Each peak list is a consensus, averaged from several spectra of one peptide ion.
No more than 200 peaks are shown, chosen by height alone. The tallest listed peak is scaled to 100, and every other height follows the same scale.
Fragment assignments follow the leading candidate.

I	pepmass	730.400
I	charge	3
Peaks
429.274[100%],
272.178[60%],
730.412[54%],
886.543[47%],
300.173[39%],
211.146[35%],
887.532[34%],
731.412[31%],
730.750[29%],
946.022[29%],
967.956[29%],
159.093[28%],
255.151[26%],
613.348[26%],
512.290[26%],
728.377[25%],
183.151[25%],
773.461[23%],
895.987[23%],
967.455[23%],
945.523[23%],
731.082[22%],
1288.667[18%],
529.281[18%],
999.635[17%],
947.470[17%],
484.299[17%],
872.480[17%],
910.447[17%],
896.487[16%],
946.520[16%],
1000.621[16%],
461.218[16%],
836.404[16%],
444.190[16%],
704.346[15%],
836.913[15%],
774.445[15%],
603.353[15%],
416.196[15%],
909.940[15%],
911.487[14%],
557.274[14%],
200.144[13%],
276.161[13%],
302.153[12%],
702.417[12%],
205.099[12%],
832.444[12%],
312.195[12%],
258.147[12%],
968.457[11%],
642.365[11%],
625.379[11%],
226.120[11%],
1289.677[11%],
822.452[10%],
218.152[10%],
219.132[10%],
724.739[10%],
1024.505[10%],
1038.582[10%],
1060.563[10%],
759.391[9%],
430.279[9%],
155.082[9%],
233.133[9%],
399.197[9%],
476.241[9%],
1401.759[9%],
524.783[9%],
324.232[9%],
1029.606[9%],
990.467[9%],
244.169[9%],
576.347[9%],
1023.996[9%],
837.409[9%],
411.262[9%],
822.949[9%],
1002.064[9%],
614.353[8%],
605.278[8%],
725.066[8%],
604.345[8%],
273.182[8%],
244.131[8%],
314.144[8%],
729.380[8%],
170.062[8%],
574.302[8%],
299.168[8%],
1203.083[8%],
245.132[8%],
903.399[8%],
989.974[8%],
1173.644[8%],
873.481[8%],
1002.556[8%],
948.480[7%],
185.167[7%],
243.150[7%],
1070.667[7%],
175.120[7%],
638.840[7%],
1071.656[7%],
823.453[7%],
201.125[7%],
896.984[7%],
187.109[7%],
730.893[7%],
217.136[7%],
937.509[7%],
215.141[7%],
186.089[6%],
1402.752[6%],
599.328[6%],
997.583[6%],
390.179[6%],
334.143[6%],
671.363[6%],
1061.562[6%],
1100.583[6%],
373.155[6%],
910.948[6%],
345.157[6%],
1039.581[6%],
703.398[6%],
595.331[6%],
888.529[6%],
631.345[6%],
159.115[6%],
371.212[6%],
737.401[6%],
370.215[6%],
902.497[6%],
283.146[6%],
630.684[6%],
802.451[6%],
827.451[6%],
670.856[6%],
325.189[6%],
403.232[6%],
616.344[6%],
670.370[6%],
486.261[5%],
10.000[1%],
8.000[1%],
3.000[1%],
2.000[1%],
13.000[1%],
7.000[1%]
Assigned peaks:
| m/z | ion |
|---|---|
| 276.161 | y2+ |
| 476.241 | y4+ |
| 605.278 | y5+ |
| 704.346 | y6+ |
| 832.444 | y7+ |
| 947.470 | y8+ |
| 1060.563 | y9+ |
| 1173.644 | y10+ |
| 1288.667 | y11+ |
| 1401.759 | y12+ |
| 822.452 | y14++ |
| 895.987 | y15++ |
| 945.523 | y16++ |
| 630.684 | y16+++ |
| 1002.064 | y17++ |
| 300.173 | b2+ |
| 258.147 | y2-H2O+ |
| 613.348 | b10-NH3++ |
| 670.370 | b11-H2O++ |
| 272.178 | a2+ |
| 724.739 | parent-NH3+++ |
| 730.412 | parent+++ |
| 159.093 | W immonium |
| 273.182 | a2+ M+1 |
| 725.066 | parent-NH3+++ M+1 |
| 730.750 | parent+++ M+1 |
| 731.082 | parent+++ M+2 |
| 731.412 | parent+++ M+3 |
| 822.949 | y14++ M+1 |
| 823.453 | y14++ M+2 |
| 896.487 | y15++ M+1 |
| 896.984 | y15++ M+2 |
| 946.022 | y16++ M+1 |
| 946.520 | y16++ M+2 |
| 948.480 | y8+ M+1 |
| 1002.556 | y17++ M+1 |
| 1061.562 | y9+ M+1 |
| 1289.677 | y11+ M+1 |
| 1402.752 | y12+ M+1 |
Call: WLVFNKIDLLDKVEAEEK (confident)
Monoisotopic mass: 2188.1780 Da
Species: Escherichia coli
Stretches of unproven order: N5-K6, A15-E16, E17-K18

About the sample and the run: Organism(s): Escherichia coli. MS2 fragmentation method: HCD.